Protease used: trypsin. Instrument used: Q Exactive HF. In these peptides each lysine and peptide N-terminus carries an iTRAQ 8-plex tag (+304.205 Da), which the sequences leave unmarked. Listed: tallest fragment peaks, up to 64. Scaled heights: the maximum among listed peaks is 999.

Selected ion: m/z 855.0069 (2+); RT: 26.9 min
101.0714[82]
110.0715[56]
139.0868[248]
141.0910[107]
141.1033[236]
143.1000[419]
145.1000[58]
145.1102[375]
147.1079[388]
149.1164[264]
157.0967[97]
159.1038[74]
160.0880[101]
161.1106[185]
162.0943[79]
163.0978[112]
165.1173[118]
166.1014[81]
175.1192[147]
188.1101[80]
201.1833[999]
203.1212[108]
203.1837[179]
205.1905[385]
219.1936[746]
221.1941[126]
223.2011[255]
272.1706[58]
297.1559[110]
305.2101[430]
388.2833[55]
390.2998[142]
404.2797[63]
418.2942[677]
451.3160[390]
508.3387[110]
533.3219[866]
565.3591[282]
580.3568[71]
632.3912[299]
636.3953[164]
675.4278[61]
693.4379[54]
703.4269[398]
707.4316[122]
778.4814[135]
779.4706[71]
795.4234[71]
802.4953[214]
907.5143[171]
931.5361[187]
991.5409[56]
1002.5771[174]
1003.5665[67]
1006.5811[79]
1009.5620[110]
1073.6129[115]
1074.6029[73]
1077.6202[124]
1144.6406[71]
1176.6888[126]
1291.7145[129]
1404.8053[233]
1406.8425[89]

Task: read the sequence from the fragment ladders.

The precursor ion (m/z 855.0069, charge 2+) has a neutral mass of 1707.999 Da.

y-ion series, C-terminus onward, starting at 19.018 (water plus a proton):
y1 451.3160: +432.2982 = K(+304.21)
y2 508.3387: +57.0227 = G
y3 565.3591: +57.0204 = G
y4 636.3953: +71.0362 = A
y5 707.4316: +71.0363 = A
y7 907.5143: +200.0827 = a gap that fits A + E (order open)
y8 1006.5811: +99.0668 = V
y9 1077.6202: +71.0391 = A
y10 1176.6888: +99.0686 = V
y11 1291.7145: +115.0257 = D
Remaining mass between the last y ion and MH+: 417.29 = L/I with the terminal +304.21

With a proton (1.007) as the starting point, the b ladder from the N-terminus reads:
b1 418.2942: +417.2869 = L/I with the terminal +304.21
b2 533.3219: +115.0277 = D
b3 632.3912: +99.0693 = V
b4 703.4269: +71.0357 = A
b5 802.4953: +99.0684 = V
b6 931.5361: +129.0408 = E
b7 1002.5771: +71.0410 = A
b8 1073.6129: +71.0358 = A
b9 1144.6406: +71.0277 = A
Remainder from the last b ion to MH+ minus water: 546.36 = a gap that fits K(+304.21) + N (order open)

Peptide matched to the spectrum: IDVAVEAAAGGK, computed mass 1707.998 Da. Note that the steps do not separate L from I.

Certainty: 99%
Ions assigned: whole tag 305.2101; a1 390.2998; b1 418.2942; y1 451.3160; y2 508.3387; b2 533.3219; y3 565.3591; b3 632.3912; y4 636.3953; a4 675.4278; b4 703.4269; y5 707.4316; b5 802.4953; y7 907.5143; b6 931.5361; b7 1002.5771; y8 1006.5811; b8 1073.6129; y9 1077.6202; b9 1144.6406; y10 1176.6888; y11 1291.7145